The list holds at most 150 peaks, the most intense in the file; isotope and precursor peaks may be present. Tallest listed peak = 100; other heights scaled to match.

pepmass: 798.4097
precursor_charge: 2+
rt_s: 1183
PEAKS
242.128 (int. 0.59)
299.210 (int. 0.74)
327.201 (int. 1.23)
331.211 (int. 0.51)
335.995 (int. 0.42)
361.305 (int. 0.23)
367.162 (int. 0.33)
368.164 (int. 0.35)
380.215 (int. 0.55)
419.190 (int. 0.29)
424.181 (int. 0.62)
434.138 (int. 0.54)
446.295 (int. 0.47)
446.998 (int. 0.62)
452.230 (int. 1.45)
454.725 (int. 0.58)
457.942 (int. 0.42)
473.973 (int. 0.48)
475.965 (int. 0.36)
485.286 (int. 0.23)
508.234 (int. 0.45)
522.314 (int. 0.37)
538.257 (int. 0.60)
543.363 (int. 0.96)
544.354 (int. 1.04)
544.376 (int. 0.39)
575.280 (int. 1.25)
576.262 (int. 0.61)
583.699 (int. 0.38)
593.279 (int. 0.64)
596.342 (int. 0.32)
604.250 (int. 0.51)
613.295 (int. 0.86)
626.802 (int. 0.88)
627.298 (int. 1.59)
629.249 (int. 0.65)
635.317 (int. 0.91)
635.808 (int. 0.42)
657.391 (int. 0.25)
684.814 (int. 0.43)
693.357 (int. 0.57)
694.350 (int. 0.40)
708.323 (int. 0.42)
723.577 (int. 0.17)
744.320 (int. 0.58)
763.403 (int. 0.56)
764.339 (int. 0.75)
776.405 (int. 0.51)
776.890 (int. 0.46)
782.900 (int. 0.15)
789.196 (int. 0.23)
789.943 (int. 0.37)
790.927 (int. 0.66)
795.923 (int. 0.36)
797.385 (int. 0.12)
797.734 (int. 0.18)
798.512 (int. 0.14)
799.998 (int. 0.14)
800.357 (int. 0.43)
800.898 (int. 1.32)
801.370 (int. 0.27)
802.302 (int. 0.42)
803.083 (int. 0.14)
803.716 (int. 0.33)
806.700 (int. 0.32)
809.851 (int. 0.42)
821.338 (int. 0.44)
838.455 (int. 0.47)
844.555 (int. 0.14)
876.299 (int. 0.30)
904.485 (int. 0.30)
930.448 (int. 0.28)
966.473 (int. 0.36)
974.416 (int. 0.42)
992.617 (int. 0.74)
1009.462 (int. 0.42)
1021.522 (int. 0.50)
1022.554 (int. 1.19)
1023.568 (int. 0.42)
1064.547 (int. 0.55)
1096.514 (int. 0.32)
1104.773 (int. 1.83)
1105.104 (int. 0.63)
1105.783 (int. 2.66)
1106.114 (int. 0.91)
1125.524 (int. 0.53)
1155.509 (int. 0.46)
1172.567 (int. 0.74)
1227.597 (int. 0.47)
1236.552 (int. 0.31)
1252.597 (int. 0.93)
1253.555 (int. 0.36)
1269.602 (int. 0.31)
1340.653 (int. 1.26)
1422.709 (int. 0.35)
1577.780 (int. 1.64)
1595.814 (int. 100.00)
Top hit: AIAAPPGDATRPTSDR, 90%
Molecular formula: C66H110N22O24 | Monoisotopic mass: 1594.8063 Da | Explained intensity: 72% | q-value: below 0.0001 | Source protein: Methyltransferase (CCNA_00227, A0A0H3C429) | Location: 12-27 | Organism: Caulobacter vibrioides
Annotated peaks: 1595.814 [p], 452.230 [y8 2+], 1340.653 [y13], 575.280 [y5], 327.201 [b4], 1252.597 [y12-NH3], 635.317 [y12 2+], 626.802 [y12-NH3 2+], 299.210 [a4], 1172.567 [y11], 538.257 [y10 2+], 693.357 [b8], 1021.522 [b11], 1269.602 [y12]

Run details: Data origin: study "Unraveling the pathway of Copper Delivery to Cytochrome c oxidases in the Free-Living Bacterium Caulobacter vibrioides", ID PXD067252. organism=Caulobacter vibrioides NA1000. Recorded for this sample: strain: NA1000; material: whole cells. The digestion used trypsin. Spectrometer: timsTOF Pro.